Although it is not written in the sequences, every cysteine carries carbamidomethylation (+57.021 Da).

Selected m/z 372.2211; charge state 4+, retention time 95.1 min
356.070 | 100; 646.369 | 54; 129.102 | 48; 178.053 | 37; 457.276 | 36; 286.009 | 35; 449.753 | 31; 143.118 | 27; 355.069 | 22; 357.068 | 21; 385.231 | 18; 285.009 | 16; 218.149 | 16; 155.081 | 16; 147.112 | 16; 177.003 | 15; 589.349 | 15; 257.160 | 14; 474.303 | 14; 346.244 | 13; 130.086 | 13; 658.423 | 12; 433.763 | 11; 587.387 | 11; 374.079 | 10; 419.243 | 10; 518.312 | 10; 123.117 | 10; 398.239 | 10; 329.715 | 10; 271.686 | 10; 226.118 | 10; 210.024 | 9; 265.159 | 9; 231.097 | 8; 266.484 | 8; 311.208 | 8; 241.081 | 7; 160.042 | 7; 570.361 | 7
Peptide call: SKLAGLEEALQKAK [firm]
Molecular formula: C65H116N18O21; Monoisotopic mass: 1484.8562 Da; Precursor mass error: -0.6 ppm; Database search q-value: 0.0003; Precursor neutral mass: 1484.855 Da
Identified fragments: y1-18 at 129.102, y1-17 at 130.086, y1 at 147.112, y2 at 218.149, b3-18 at 311.208, y6^2+ at 329.715, y3 at 346.244, y7-18^2+ at 385.231, y8-18^2+ at 449.753, b5 at 457.276, y4 at 474.303, b6 at 570.361, y5 at 587.387, y6 at 658.423

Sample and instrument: Species in the dataset: Homo sapiens and Mus musculus. The digestion used trypsin. Instrument = Q Exactive.